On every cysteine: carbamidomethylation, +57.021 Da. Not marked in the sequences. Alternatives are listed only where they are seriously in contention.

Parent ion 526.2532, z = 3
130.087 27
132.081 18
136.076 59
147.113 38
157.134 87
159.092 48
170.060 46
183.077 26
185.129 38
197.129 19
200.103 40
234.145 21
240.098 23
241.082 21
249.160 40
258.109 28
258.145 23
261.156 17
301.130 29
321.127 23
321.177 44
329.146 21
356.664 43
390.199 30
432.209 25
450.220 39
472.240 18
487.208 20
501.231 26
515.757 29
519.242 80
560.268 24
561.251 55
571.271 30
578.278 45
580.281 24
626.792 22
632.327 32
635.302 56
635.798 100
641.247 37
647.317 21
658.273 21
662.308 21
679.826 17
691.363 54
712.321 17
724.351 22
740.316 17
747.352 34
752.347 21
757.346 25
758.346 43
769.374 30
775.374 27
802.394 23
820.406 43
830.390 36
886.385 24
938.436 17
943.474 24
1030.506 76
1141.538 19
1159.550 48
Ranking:
* WYHNGVELQESSK	0.99
Modified residues: none | Error: +3.8 ppm | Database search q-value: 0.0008 | Species: Mus musculus | Order not fixed by the main ion series: W1-H3
Identified fragments:
- y1, 147.11
- y2, 234.15
- y3, 321.18
- y4, 450.22
- y5, 578.28
- y6, 691.36
- y7, 820.41
- b3, 487.21
- b4(2+), 301.13
- b5, 658.27
- b6, 757.35
- b7, 886.39
- y1-NH3, 130.09
- y4-H2O, 432.21
- y5-H2O, 560.27
- y5-NH3, 561.25
- y7-H2O, 802.39
- b5-NH3, 641.25
- b5-NH3(2+), 321.13
- b6-NH3, 740.32
- Imm-Y, 136.08
- Imm-W, 159.09

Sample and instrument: The sample was sourced from Mus musculus. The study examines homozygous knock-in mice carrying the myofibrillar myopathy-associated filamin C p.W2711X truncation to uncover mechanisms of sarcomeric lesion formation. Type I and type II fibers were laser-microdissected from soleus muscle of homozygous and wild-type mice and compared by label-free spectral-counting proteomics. Conditions of this sample: material: soleus muscle fiber sarcoplasm, laser-microdissected; extract: tryptic digest. The protease used was trypsin. Instrument = Q Exactive.